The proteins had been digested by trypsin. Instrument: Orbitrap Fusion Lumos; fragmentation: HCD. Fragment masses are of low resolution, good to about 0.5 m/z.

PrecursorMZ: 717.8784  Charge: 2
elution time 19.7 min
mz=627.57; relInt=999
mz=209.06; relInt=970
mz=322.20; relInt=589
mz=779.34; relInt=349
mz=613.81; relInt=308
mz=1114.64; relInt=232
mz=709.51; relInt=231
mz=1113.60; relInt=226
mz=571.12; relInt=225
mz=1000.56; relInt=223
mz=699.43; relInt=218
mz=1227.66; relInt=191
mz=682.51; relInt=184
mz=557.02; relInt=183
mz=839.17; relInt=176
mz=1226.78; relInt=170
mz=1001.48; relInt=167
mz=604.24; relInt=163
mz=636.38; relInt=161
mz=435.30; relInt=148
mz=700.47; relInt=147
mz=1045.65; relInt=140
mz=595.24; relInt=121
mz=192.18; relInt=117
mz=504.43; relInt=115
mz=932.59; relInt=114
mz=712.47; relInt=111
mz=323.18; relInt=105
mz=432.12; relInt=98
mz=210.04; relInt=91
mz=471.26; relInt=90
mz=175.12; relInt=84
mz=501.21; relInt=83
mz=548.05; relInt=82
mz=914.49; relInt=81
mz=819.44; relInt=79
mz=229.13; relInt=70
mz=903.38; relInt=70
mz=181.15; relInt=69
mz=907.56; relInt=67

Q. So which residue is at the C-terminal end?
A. Y (tyrosine).

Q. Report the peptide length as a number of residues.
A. It has 12 residues.

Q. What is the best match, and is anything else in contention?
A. AHILSHKESHLY
Certainty: 0.99

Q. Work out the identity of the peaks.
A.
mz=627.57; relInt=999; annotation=b11^2+
mz=209.06; relInt=970; annotation=b2
mz=322.20; relInt=589; annotation=b3
mz=779.34; relInt=349; annotation=?
mz=613.81; relInt=308; annotation=y10^2+
mz=1114.64; relInt=232; annotation=?
mz=709.51; relInt=231; annotation=?
mz=1113.60; relInt=226; annotation=y9
mz=571.12; relInt=225; annotation=?
mz=1000.56; relInt=223; annotation=y8
mz=699.43; relInt=218; annotation=?
mz=1227.66; relInt=191; annotation=?
mz=682.51; relInt=184; annotation=y11^2+
mz=557.02; relInt=183; annotation=?
mz=839.17; relInt=176; annotation=?
mz=1226.78; relInt=170; annotation=y10
mz=1001.48; relInt=167; annotation=y8 iso1
mz=604.24; relInt=163; annotation=?
mz=636.38; relInt=161; annotation=?
mz=435.30; relInt=148; annotation=b4
mz=700.47; relInt=147; annotation=?
mz=1045.65; relInt=140; annotation=?
mz=595.24; relInt=121; annotation=?
mz=192.18; relInt=117; annotation=?
mz=504.43; relInt=115; annotation=b5-H2O
mz=932.59; relInt=114; annotation=?
mz=712.47; relInt=111; annotation=?
mz=323.18; relInt=105; annotation=?
mz=432.12; relInt=98; annotation=y3
mz=210.04; relInt=91; annotation=?
mz=471.26; relInt=90; annotation=?
mz=175.12; relInt=84; annotation=?
mz=501.21; relInt=83; annotation=y4-H2O or y8^2+
mz=548.05; relInt=82; annotation=?
mz=914.49; relInt=81; annotation=?
mz=819.44; relInt=79; annotation=?
mz=229.13; relInt=70; annotation=?
mz=903.38; relInt=70; annotation=?
mz=181.15; relInt=69; annotation=a2
mz=907.56; relInt=67; annotation=?